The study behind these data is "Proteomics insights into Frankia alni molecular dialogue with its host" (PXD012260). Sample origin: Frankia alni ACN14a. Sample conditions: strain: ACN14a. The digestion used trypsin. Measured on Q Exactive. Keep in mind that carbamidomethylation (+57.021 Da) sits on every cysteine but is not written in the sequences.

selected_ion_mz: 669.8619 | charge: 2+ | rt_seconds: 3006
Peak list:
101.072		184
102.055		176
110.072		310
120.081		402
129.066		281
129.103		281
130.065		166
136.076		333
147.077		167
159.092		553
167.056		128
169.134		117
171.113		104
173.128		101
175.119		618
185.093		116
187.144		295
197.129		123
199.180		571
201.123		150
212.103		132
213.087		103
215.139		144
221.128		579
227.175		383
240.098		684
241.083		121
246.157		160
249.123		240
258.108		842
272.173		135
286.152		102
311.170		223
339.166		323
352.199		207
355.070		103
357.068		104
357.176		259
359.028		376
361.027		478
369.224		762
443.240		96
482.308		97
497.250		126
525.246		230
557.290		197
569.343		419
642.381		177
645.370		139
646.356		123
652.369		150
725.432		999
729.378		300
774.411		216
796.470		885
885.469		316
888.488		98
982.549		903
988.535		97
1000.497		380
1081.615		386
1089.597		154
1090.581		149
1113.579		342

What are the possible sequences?
EQVWAGVSLPPR
ID confidence: 0.99

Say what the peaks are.
101.072 = imm. Q | 102.055 = a1 | 129.066 = int. AG | 159.092 = imm. W | 173.128 = int. SL-CO | 175.119 = y1 | 201.123 = int. SL | 240.098 = b2-H2O | 241.083 = b2-NH3 | 258.108 = b2 | 272.173 = y2 | 339.166 = b3-H2O | 352.199 = y3-NH3 | 357.176 = b3 | 369.224 = y3 | 482.308 = y4 | 525.246 = b4-H2O | 569.343 = y5 | 725.432 = y7 | 796.470 = y8 | 982.549 = y9 | 1081.615 = y10

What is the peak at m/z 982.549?
That peak, m/z 982.549, is y9: the last 9 residues (WAGVSLPPR), charge 1+.

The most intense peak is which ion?
Assignment for m/z 725.432: y7, i.e. the last 7 residues (GVSLPPR), charge 1+.

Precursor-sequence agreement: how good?
theoretical_mz=669.8619; error=0.0 ppm.

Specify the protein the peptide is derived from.
Protein-L-isoaspartate O-methyltransferase (FRAAL2702, Q0RMA4), residues 267 to 278.